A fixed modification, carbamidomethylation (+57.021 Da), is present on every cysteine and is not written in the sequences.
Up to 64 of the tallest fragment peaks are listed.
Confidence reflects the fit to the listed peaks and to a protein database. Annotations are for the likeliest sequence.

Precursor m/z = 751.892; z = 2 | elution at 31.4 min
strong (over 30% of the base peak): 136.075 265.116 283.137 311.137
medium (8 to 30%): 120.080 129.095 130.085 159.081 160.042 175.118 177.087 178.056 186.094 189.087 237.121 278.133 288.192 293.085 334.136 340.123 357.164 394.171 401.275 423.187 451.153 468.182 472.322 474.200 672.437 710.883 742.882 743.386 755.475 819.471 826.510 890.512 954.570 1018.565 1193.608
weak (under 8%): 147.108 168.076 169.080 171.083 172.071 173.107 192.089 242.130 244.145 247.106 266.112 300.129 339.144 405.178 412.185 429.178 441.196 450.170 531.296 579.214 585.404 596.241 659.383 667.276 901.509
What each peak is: 175.118 [y_1 +R]; 472.322 [y_4 +AIL]; 585.404 [y_5 +L]; 672.437 [y_6 +S]; 819.471 [y_7 +M(+15.99)]; 890.512 [y_8 +A]; 1018.565 [y_9 +Q]; 300.129 [b_3 +QGN]; 755.475 [y_7-64]; 826.510 [y_8-64]; 954.570 [y_9-64]; 168.076 [b_2-18]; 339.144 [b_4-18]; 340.123 [b_4-17]; 468.182 [b_5-17]; 596.241 [b_6-17]; 667.276 [b_7-17]; 742.882 [prec-18^2]; 743.386 [prec-18^2 13C]
Sequences that fit:
1) QGNGQQAM(+15.99)SLAILR	0.99
Mods: oxidation on M8
Formula: C61H107N21O21S
Monoisotopic mass: 1501.7671 Da
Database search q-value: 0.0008
Protein: Potassium voltage-gated channel subfamily A member 3 (Kcna3, P16390)
Measured neutral mass: 1501.769 Da
Residues whose order the peaks leave open: Q1-N3, G4-Q5, A11-L13

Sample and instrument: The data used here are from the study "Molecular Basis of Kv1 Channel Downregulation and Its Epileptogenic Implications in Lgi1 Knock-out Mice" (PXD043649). Biological source: Mus musculus. The sample: extract: anti-Kv1.2 immunoprecipitate (CHAPS-solubilised). Digest: trypsin. Measurements were performed with Q Exactive as the instrument.